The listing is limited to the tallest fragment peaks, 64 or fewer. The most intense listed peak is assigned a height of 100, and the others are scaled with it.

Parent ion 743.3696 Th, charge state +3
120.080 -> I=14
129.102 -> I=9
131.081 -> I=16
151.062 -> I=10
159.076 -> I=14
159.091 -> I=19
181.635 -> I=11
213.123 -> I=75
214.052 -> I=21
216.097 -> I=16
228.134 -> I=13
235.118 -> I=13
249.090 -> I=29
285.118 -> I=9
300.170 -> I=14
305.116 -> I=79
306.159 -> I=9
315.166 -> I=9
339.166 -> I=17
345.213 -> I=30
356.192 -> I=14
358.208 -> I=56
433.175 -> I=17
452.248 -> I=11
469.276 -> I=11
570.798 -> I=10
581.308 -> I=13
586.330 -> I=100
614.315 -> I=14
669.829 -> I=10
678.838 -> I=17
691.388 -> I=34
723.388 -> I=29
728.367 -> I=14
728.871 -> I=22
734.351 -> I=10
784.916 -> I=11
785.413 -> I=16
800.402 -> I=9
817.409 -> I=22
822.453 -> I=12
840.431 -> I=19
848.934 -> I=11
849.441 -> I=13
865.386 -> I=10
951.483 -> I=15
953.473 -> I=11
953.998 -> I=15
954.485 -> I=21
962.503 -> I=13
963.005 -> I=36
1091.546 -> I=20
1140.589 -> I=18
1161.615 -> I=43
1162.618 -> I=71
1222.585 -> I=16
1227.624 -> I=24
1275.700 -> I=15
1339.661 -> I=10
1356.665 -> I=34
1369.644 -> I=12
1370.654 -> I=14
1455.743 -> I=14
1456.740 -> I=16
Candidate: TM[Oxidation]WGFSQ[Deamidated]VLPIDTFKDPTK - very low
Identified fragments:
- y10, 1161.615
- y3, 345.213
- b2, 249.090
- Imm-W, 159.091
- y8, 951.483
- Imm-F, 120.080
- y10++, 581.308
- y1-H2O, 129.102

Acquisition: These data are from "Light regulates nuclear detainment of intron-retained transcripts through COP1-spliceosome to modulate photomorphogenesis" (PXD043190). This sample is of Arabidopsis thaliana origin. The sample: genotype: DCS3 overexpression (HA tag); treatment: immunoprecipitation bait DCS3 (HA tag). The peptides come from proteins digested with trypsin. Acquisition: HCD on Orbitrap Fusion.